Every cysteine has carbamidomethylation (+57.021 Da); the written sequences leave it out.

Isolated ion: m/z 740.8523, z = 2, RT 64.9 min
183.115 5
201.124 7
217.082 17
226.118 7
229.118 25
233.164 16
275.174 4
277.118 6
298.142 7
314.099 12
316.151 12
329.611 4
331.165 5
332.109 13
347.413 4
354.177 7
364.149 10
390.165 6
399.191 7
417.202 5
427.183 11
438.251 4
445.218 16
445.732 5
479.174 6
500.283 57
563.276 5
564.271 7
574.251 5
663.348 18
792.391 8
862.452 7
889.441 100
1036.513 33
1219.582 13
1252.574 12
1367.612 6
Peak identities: 275.174: y2 +QK; 500.283: y4 +PQ; 663.348: y5 +Y; 792.391: y6 +E; 889.441: y7 +P; 1036.513: y8 +F; 1252.574: y10 +SE; 1367.612: y11 +D; 229.118: b2 +ID; 316.151: b3 +S; 298.142: b3-18; 427.183: b4-18; 574.251: b5-18; 201.124: a2; 217.082: SE internal; 226.118: PQ internal; 277.118: EF internal; 314.099: DSE-18 internal; 332.109: DSE internal; 354.177: PQQ internal; 364.149: SEF internal; 390.165: PEY internal
Best hit: IDSEFPEYPQQK
Confidence: secure, 99%
Modifications: none; Theoretical neutral mass: 1479.6882 Da; Precursor mass error: +1.3 ppm; Bonds covered: 9 of 11; Source protein: HSP70-5 (RvY_17642-1, A0A1D1W3L0); Precursor neutral mass: 1479.690 Da; Order taken from the database: P9-Q10, Q11-K12

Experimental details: The study covers Ramazzottius varieornatus and Hypsibius exemplaris. The peptides come from proteins digested with trypsin. Acquisition details: instrument Orbitrap Exploris 480, fragmentation HCD.